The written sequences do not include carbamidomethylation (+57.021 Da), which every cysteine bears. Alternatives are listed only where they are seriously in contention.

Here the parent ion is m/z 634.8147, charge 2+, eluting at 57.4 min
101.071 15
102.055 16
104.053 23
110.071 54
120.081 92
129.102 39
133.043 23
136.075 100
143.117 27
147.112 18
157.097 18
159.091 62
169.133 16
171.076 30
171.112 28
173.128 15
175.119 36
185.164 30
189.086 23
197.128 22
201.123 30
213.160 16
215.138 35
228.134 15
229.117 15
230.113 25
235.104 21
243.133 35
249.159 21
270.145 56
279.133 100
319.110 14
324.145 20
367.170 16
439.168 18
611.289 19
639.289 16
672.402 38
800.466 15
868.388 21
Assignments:
- y2, 230.113
- y3, 367.170
- y7, 868.388
- b2, 189.086
- b2-H2O, 171.076
- b3-H2O, 270.145
- imm(H), 110.071
- imm(W), 159.091
Proposed peptide: STVLSLDWHPN (60%)

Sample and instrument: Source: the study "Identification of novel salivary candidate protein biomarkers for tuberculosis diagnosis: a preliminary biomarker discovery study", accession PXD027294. Derived from Homo sapiens. Conditions of this sample: material: saliva. Proteins were digested with trypsin. The spectra come from Q Exactive, and fragmentation was by HCD.